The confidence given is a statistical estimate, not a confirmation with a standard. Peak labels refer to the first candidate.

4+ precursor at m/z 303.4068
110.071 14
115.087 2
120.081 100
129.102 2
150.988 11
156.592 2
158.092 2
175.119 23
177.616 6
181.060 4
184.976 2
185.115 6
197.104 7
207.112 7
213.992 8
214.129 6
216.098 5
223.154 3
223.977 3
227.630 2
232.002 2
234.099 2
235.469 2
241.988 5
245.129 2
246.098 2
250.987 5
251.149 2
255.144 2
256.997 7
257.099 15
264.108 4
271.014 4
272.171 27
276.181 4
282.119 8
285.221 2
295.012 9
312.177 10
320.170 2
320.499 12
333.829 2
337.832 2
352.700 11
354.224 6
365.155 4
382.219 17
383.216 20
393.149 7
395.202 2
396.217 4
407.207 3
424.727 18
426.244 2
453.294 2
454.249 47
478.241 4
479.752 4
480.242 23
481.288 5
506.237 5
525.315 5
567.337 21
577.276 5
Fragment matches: Imm-H (110.071), Imm-F (120.081), y2++ (156.592), y1-NH3 (158.092), y1 (175.119), a2 (207.112), SQ internal (216.098), HL-CO internal (223.154), y4++ (227.630), y6+++ (235.469), HL internal (251.149), GSH-H2O internal (264.108), GSH internal (282.119), y2 (312.177), y6++ (352.700), y3 (383.216), GSHL internal (395.202), y7++ (396.217), y8++ (424.727), y4 (454.249), y9-H2O++ (479.752), y9-NH3++ (480.242), y5 (567.337)
Matches:
* FSQGSHLAAHR 0.99
Mods: none
Chemical formula: C52H79N19O15
Monoisotopic mass: 1209.6003 Da
Matched intensity: 59%
Bond coverage: 8 of 10
Taxon: Homo sapiens

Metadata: The sample was taken from Homo sapiens. Digested with trypsin. The method of fragmentation was HCD.